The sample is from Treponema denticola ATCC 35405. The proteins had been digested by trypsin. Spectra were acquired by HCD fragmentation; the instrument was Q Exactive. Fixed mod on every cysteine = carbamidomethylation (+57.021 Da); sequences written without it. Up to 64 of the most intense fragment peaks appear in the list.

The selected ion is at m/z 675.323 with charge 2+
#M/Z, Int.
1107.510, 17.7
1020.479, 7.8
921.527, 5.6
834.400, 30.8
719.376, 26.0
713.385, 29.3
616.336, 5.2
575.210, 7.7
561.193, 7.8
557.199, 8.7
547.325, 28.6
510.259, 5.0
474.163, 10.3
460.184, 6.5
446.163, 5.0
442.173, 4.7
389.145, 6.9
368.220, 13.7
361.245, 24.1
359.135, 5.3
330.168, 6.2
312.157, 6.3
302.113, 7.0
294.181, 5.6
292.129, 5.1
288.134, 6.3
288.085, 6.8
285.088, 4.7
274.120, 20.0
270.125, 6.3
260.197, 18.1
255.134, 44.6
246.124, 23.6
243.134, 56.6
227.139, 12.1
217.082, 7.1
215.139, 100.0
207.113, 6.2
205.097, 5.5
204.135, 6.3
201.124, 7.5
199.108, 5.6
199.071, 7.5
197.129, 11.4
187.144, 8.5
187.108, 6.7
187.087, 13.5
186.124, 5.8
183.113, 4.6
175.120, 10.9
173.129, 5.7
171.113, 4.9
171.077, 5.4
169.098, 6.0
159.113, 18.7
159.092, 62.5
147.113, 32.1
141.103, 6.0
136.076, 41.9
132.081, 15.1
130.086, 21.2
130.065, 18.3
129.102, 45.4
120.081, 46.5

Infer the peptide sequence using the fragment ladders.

The precursor at m/z 675.323, charge 2+, has a neutral mass of 1348.631 Da.

y series, reading in from the C-terminus, initial value water plus a proton (19.018):
y1 147.113: +128.095 = K
y2 260.197: +113.084 = L/I
y3 361.245: +101.048 = T
y4 547.325: +186.080 = W
y6 719.376: +172.051 = possibly D + G
y7 834.400: +115.024 = D
y8 1020.479: +186.079 = W
y9 1107.510: +87.031 = S
MH+ - last y ion: 242.13 = possibly E + L/I, or K + N

b series read N-terminus first; origin at a proton (1.007):
b2 243.134: +242.127 = possibly E + L/I, or K + N
b3 330.168: +87.034 = S

The steps fix [gap 242.127]SWD[gap 172.051]WTLK, where a mass stands for residues that they leave open. L stands for leucine or isoleucine, which have the same mass.

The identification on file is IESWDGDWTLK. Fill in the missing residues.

242.127 = IE (calculated 242.127)
172.051 = GD (calculated 172.048)
Whole peptide: calculated 1348.630 Da, measured 1348.631.

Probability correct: 0.99
Interpreted peaks: 215.139: a2, 159.092: Imm-W, 243.134: b2, 129.102: y1-H2O, 147.113: y1, 834.400: y7, 547.325: y4, 719.376: y6, 361.245: y3, 246.124: internal SW-CO, 130.086: y1-NH3, 274.120: internal SW, 260.197: y2, 1107.510: y9, 474.163: internal WDGD, 1020.479: y8, 199.071: internal ES-H2O, 217.082: internal ES, 302.113: internal WD, 389.145: internal SWD, 288.085: internal DGD, 460.184: internal GDWT, 288.134: internal WT, 270.125: internal WT-H2O, 312.157: b3-H2O, 330.168: b3, 359.135: internal WDG